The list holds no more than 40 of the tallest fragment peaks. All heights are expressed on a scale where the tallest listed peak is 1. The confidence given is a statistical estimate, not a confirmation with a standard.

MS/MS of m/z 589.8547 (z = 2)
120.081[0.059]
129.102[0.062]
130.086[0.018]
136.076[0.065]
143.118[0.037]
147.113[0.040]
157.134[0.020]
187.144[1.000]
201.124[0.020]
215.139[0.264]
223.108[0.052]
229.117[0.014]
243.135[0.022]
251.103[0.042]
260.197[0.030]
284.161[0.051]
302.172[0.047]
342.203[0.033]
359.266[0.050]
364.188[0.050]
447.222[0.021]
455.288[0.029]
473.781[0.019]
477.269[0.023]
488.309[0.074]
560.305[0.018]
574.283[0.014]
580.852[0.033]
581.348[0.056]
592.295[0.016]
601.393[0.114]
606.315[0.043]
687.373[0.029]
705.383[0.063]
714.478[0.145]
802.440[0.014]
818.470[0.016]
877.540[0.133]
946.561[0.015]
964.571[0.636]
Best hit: TLSYLIEVLK, secure, 99%
Modified residues: none | Elemental formula: C56H95N11O16 | Calculated mass: 1177.6958 Da | Share of listed intensity explained: 91% | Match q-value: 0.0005 | Source protein: Hypoxanthine phosphoribosyltransferase (hpt, C0DBI6) | Species: [Clostridium] asparagiforme | Precursor neutral mass: 1177.695 Da | Order taken from the database: T1-L2
Assigned peaks: 147.113 (y(1)); 260.197 (y(2)); 359.266 (y(3)); 488.309 (y(4)); 601.393 (y(5)); 714.478 (y(6)); 877.540 (y(7)); 964.571 (y(8)); 215.139 (b(2)); 302.172 (b(3)); 129.102 (y(1)-18); 130.086 (y(1)-17); 946.561 (y(8)-18); 473.781 (y(8)-18^2+); 284.161 (b(3)-18); 447.222 (b(4)-18); 560.305 (b(5)-18); 802.440 (b(7)-18); 187.144 (a(2)); 580.852 (p-18^2+); 581.348 (p-17^2+); 201.124 (int LS); 223.108 (int SY-28); 229.117 (int EV); 243.135 (int IE); 251.103 (int SY); 342.203 (int IEV); 364.188 (int LSY); 455.288 (int LIEV); 477.269 (int LSYL); 136.076 (immonium Y)

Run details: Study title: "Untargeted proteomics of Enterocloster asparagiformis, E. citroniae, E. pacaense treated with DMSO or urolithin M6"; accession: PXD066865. Experimental condition: material: cell lysate; treatment: vehicle (DMSO); time: 4 h. Peptides were generated by digestion with trypsin. Spectrometer: Orbitrap Fusion.